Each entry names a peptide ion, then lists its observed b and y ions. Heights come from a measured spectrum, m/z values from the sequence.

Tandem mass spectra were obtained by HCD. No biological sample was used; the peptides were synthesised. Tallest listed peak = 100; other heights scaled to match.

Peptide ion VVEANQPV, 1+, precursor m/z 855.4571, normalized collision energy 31
118.086 | 20 "y1"
199.144 | 60 "b2"
215.139 | 93 "y2"
328.187 | 69 "b3"
399.224 | 53 "b4"
513.267 | 68 "b5"
641.325 | 100 "b6"

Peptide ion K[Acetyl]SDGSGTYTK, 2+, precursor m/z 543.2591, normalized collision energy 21
147.113 | 18 "y1"
248.160 | 16 "y2"
258.145 | 56 "b2"
373.172 | 16 "b3"
411.224 | 9 "y3"
430.193 | 5 "b4"
517.225 | 5 "b5"
569.293 | 16 "y5"
656.325 | 10 "y6"
675.294 | 4 "b7"
713.346 | 29 "y7"
828.373 | 100 "y8"
915.405 | 54 "y9"

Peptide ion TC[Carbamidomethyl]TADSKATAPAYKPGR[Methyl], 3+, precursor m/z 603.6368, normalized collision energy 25
262.086 | 46 "b2"
343.209 | 28 "y3"
363.133 | 4 "b3"
401.732 | 52 "y7++"
437.251 | 8 "y8++"
471.304 | 6 "y4"
487.775 | 4 "y9++"
504.227 | 4 "b10++"
523.293 | 6 "y10++"
630.857 | 21 "y12++"
634.367 | 14 "y5"
688.370 | 22 "y13++"
705.404 | 6 "y6"
723.889 | 30 "y14++"
774.412 | 100 "y15++"
802.457 | 32 "y7"
1007.446 | 21 "b10"